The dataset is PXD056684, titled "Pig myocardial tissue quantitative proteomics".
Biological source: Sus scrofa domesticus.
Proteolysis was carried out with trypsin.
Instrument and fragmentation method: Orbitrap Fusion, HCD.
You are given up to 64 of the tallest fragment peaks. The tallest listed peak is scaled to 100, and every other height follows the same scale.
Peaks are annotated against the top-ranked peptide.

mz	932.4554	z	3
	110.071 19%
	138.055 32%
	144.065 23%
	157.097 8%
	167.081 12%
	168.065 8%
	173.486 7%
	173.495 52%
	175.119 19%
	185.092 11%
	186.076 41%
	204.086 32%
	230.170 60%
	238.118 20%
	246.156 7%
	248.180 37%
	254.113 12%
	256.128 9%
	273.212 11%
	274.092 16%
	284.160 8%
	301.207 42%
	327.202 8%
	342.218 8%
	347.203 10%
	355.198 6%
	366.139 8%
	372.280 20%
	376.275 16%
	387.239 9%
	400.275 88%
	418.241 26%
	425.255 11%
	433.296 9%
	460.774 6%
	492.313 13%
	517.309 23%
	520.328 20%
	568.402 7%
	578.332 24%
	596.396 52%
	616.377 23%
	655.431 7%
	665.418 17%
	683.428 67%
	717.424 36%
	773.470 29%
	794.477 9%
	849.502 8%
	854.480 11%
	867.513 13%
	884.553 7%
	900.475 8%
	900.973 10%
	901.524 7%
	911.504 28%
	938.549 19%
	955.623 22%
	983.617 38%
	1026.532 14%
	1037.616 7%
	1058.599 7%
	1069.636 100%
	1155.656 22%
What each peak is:
175.12  y1 +R
246.16  y2 +A
347.20  y3 +T
418.24  y4 +A
517.31  y5 +V
616.38  y6 +V
717.42  y7 +T
854.48  y8 +H
911.50  y9 +G
1026.53  y10 +D
301.21  b1 +[TMT6plex]-A
400.28  b2 +V
596.40  b4 +PV
683.43  b5 +S
867.51  b7 +PS
938.55  b8 +A
1037.62  b9 +V
665.42  b5-H2O
849.50  b7-H2O
273.21  a1
372.28  a2
568.40  a4
655.43  a5
157.10  int. SP-CO
167.08  int. SP-H2O
185.09  int. SP
238.12  int. PSA-H2O
256.13  int. PSA
284.16  int. PVS
355.20  int. PSAV
110.07  imm H
230.17  intact tag
ID: [TMT6plex]-AVPVSPSAVEDDEDEDGHTVVATAR
Chance of being right: 0.99
Modified residues: a TMT 6/10/11-plex tag on the N-terminus
Error: -0.6 ppm
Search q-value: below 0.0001
Order taken from the database: P3-V4, P6-S7, E10-E15